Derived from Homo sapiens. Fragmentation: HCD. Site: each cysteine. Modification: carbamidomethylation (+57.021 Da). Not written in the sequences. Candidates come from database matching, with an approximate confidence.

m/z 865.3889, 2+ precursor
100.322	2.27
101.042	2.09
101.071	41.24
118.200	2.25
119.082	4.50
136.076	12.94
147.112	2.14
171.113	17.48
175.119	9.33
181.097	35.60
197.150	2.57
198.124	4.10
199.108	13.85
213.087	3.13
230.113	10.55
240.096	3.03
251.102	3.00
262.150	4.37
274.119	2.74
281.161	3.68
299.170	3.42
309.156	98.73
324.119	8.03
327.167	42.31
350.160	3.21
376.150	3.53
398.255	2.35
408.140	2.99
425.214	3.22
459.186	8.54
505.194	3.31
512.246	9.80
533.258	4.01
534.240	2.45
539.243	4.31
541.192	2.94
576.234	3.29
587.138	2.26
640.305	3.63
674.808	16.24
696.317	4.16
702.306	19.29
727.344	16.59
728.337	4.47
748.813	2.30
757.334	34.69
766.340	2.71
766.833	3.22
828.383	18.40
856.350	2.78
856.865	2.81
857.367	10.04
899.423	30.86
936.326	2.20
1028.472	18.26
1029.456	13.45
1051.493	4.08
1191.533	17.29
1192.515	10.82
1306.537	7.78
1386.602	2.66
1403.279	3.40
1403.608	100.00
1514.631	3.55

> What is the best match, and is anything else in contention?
{"PTQPDYEATSQSYSR": "near certain, 99%"}

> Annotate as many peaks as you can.
y1 (175.12), y2 (262.15), y3 (425.21), y4 (512.25), y5 (640.31), y6 (727.34), y7 (828.38), y8 (899.42), y9 (1028.47), y10 (1191.53), y12 (1403.61), y13(2+) (766.34), b2 (199.11), b3 (327.17), b5 (539.24), b6 (702.31), y13-NH3 (1514.63), y13-H2O(2+) (757.33), b2-H2O (181.10), b3-H2O (309.16), a2 (171.11), a3 (299.17), precursor-NH3(2+) (856.87), internal PD (213.09), internal TQ (230.11), internal SY (251.10), internal PDY (376.15), internal DYE (408.14), internal PDYE (505.19), internal PDYEA (576.23), immonium Q (101.07), immonium Y (136.08)

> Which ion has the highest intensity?
The signal at m/z 1403.608 corresponds to y12, namely the last 12 residues (PDYEATSQSYSR), charge 1+.

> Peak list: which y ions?
y1, y2, y3, y4, y5, y6, y7, y8, y9, y10, y12 and y13.

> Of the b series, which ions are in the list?
b2, b3, b5 and b6.

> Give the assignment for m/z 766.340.
m/z 766.340: y13(2+), the last 13 residues (QPDYEATSQSYSR), charge 2+.